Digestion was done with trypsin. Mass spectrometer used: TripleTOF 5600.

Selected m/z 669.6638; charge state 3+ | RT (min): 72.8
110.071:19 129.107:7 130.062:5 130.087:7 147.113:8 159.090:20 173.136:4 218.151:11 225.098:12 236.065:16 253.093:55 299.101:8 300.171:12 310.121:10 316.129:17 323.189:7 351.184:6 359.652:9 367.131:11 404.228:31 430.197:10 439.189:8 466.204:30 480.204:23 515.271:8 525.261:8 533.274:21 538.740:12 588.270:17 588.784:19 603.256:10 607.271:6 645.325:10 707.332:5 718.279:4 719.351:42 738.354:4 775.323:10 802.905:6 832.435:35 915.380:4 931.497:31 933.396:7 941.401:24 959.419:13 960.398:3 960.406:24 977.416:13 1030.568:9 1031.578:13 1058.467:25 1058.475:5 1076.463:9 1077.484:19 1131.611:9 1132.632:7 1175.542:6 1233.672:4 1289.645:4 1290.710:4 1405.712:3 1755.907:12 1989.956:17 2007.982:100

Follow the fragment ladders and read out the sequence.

Taking the precursor at m/z 669.6638 with its charge of 3+, we get a neutral mass of 2005.970 Da.

For the y series, read from the C-terminus and start from water plus a proton (19.018):
y1 147.113: +128.095 = K
y2 218.151: +71.038 = A
y3 404.228: +186.077 = W
y4 533.274: +129.046 = E
y5 719.351: +186.077 = W
y6 832.435: +113.084 = L/I
y7 931.497: +99.062 = V
y8 1030.568: +99.071 = V
y9 1131.611: +101.043 = T
What is left from the last y ion to MH+: 875.37 = residues not identified by this step

b series, N-terminal residue first, counted from a proton (1.007):
b2 253.093: +252.086 = a gap that could be D + H
b3 310.121: +57.028 = G
b4 367.131: +57.010 = G
b5 466.204: +99.073 = V
b6 603.256: +137.052 = H
b7 718.279: +115.023 = D
b? 977.416: +259.137 = a gap that could be K + M
b? 1175.542: +198.126 = tentatively V + V

Between the cleavages of b 718.279 and y 1131.611, by the precursor mass: 158.09 = residues not identified by this step

Putting the steps together: <252.086>GGVHD<158.09>TVVLWEWAK. This is not a full sequence. Leu and Ile weigh the same, so both are written L.

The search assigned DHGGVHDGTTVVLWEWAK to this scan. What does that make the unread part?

252.086 Da is DH, whose residues add up to 252.086.
158.09 Da is GT, whose residues add up to 158.069.
Total: 2005.965 Da calculated, 2005.970 Da from the precursor.

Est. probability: 99%
Interpreted peaks: imm. H (110.07) | y1-NH3 (130.09) | y1 (147.11) | imm. W (159.09) | y2 (218.15) | a2 (225.10) | b2 (253.09) | internal LW (300.17) | b3 (310.12) | internal WE (316.13) | b7++ (359.65) | b4 (367.13) | y3 (404.23) | b5 (466.20) | b10-H2O++ (480.20) | y4-H2O (515.27) | y4 (533.27) | b11++ (538.74) | b12++ (588.27) | b6 (603.26) | b7 (718.28) | y5 (719.35) | b8 (775.32) | y6 (832.44) | y7 (931.50) | b10 (977.42) | y8 (1030.57) | b11-H2O (1058.47) | b11 (1076.46) | y9 (1131.61) | b12 (1175.54)